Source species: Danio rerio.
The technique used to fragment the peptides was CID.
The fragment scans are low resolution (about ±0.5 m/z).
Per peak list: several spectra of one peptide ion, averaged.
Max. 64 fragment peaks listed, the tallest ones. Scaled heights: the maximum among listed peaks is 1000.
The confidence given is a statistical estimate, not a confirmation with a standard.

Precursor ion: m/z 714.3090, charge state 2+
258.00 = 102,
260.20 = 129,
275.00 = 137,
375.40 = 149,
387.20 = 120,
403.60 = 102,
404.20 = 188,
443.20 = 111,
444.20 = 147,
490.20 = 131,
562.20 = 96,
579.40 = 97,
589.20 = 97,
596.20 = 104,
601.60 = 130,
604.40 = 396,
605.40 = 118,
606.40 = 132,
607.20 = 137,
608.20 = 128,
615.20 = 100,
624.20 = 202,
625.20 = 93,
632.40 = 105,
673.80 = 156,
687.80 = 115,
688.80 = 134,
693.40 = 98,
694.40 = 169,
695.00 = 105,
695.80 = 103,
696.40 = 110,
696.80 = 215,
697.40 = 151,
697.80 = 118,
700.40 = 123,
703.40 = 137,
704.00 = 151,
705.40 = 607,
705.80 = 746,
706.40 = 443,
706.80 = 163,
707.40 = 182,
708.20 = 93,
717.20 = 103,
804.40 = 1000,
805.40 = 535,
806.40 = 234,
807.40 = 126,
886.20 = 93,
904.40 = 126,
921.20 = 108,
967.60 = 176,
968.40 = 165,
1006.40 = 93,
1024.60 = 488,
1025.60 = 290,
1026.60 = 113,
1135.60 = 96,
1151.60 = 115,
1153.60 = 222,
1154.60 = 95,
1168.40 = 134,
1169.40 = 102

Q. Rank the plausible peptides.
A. C(cam)NEGYSLNDDLK
Assignment confidence: 0.99
Other candidates: none close

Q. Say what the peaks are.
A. 258.00 b2-NH3 | 260.20 y2 | 275.00 b2 | 375.40 y3 | 387.20 b3-NH3 | 404.20 b3 | 443.20 b4-H2O | 444.20 b4-NH3 | 490.20 y4 | 596.20 a5 | 604.40 y5 | 605.40 y5 isotope | 606.40 b5-H2O | 607.20 b5-NH3 | 624.20 b5 | 625.20 b5 isotope | 700.40 y6-NH3 | 705.80 precursor-H2O++ | 804.40 y7 | 805.40 y7 isotope | 967.60 y8 | 1024.60 y9 | 1025.60 y9 isotope | 1135.60 y10-H2O | 1153.60 y10 | 1154.60 y10 isotope | 1168.40 b10 | 1169.40 b10 isotope

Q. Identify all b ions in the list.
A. b2, b3, b5 and b10.

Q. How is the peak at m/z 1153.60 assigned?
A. At m/z 1153.60 the ion is y10, which denotes the last 10 residues (EGYSLNDDLK), charge 1+.

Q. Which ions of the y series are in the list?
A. y2, y3, y4, y5, y7, y8, y9 and y10.

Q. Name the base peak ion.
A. At m/z 804.40 the ion is y7, which denotes the last 7 residues (SLNDDLK), charge 1+.